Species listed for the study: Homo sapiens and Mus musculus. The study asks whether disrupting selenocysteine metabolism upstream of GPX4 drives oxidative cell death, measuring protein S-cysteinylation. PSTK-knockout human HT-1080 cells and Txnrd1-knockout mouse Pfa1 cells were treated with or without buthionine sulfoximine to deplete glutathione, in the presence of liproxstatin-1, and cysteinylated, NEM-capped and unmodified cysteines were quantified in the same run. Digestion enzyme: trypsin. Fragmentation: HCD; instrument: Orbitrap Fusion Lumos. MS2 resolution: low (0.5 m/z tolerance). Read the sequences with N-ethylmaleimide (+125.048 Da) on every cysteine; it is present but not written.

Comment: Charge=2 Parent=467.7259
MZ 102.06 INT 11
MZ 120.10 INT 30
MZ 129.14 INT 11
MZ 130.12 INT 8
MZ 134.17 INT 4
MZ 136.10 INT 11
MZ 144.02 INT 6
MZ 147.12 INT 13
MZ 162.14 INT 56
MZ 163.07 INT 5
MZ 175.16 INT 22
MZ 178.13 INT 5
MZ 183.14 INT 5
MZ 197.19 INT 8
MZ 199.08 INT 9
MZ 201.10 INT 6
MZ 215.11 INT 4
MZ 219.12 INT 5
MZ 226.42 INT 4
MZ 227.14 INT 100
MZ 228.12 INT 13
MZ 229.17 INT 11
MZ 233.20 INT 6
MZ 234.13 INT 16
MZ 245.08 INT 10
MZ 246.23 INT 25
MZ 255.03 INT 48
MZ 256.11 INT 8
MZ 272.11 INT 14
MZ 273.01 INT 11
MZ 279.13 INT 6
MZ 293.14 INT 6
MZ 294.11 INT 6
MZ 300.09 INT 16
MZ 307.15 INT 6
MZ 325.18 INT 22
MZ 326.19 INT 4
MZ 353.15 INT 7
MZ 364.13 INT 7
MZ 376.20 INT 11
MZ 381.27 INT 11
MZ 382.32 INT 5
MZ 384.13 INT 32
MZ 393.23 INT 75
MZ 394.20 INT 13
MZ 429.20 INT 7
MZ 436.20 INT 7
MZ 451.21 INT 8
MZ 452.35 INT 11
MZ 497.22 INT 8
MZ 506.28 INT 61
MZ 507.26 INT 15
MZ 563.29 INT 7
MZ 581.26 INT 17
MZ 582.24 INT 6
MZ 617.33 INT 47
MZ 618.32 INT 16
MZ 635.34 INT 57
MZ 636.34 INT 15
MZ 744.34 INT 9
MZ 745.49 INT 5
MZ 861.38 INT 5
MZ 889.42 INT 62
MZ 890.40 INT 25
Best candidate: CAEIFAR [confident]
Mods: only the fixed ones | Formula: C41H63N11O12S | Bond coverage: 5 of 6 | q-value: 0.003 | From protein: Phenylalanine--tRNA ligase beta subunit (FARSB, Q9NSD9) | Position in protein: 548-554 | Species: Homo sapiens | Observed mass: 933.437 Da | Order not shown by the fragments: C1-A2
Peak labels:
| m/z | ion |
|---|---|
| 120.10 | imm(F) |
| 175.16 | y1 |
| 201.10 | a1 |
| 246.23 | y2 |
| 272.11 | a2 |
| 300.09 | b2 |
| 376.20 | y3-NH3 |
| 393.23 | y3 |
| 394.20 | y3 M+1 |
| 429.20 | b3 |
| 506.28 | y4 |
| 507.26 | y4 M+1 |
| 635.34 | y5 |
| 636.34 | y5 M+1 |